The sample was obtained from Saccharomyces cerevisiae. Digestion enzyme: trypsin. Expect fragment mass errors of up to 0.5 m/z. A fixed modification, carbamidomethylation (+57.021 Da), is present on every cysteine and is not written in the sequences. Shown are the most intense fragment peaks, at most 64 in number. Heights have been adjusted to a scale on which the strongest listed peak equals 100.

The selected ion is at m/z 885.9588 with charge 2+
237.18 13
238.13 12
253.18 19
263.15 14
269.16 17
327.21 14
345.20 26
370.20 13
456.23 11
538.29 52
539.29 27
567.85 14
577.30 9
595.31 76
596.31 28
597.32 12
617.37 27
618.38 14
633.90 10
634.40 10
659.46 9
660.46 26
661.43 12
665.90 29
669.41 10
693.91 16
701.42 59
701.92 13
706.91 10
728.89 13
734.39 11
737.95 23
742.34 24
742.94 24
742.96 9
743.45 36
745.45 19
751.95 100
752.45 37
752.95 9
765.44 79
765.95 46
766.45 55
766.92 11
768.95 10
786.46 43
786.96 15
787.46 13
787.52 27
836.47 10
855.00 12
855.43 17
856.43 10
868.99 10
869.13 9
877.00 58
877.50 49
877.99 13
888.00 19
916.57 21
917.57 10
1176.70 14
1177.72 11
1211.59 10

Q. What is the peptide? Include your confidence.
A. VPIHIVQELM[+15.9949]GPATSY, probability 0.99

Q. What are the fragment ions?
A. 269.16: y2, 370.20: y3, 538.29: y5, 595.31: y6, 742.34: y7, 855.43: y8, 1211.59: y11, 836.47: y15 2+, 659.46: b6, 787.52: b7, 916.57: b8, 1176.70: b10, 701.42: b13 2+, 751.95: b14 2+, 577.30: y6-H2O, 877.00: prec-H2O 2+, 596.31: y6 13C, 856.43: y8 13C, 917.57: b8 13C, 1177.72: b10 13C

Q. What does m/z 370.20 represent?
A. The peak at m/z 370.20 is the ion y3, which here means the last 3 residues (TSY), charge 1+.